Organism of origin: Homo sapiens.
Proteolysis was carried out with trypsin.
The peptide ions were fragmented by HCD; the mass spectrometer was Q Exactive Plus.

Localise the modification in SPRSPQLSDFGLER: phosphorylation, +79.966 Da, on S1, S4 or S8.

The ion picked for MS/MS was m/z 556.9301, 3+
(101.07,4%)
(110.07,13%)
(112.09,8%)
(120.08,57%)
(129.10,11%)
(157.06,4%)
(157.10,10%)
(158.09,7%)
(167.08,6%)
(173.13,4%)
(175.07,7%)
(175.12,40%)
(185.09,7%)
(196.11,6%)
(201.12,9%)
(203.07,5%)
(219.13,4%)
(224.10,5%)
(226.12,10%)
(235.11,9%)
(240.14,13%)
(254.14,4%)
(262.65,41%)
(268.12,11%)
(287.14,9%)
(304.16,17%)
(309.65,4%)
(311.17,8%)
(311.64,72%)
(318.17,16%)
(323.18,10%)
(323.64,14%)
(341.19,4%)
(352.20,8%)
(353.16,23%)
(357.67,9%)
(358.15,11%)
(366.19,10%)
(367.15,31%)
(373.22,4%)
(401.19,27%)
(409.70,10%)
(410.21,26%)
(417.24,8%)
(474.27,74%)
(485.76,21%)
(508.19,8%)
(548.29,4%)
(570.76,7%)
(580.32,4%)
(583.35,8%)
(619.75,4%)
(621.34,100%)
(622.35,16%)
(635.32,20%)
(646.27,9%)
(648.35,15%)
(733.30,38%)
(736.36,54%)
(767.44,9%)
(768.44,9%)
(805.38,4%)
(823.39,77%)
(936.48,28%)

Position of the modification: S4. Written out: SPRS[Phospho]PQLSDFGLER. When tested against b2 at 185.09 and b3 at 341.19, the placement at S4 holds and the placement at S1 does not. For b6 2+ at 367.15, b6 at 733.30 and y7 at 823.39, S4 gives a match and placement on S8 gives none.

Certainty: 90%
Runners-up: S[Phospho]PRSPQLSDFGLER | 10%
Ions assigned, assuming the first: {"175.12": "y1", "304.16": "y2", "417.24": "y3", "474.27": "y4", "621.34": "y5", "311.17": "y5 2+", "736.36": "y6", "823.39": "y7", "936.48": "y8", "185.09": "b2", "341.19": "b3", "508.19": "b4", "733.30": "b6", "367.15": "b6 2+", "158.09": "y1-NH3", "287.14": "y2-NH3", "805.38": "y7-H2O", "167.08": "b2-H2O", "323.18": "b3-H2O", "410.21": "b4-H3PO4", "254.14": "b5-H3PO4 2+", "635.32": "b6-H3PO4", "318.17": "b6-H3PO4 2+", "358.15": "b6-H2O 2+", "157.10": "a2", "173.13": "int LS-CO", "175.07": "int SD-CO", "201.12": "int LS", "203.07": "int SD", "226.12": "int PQ", "646.27": "int PRS[Phospho]PQ", "101.07": "immonium Q", "112.09": "immonium R-NH3", "120.08": "immonium F"}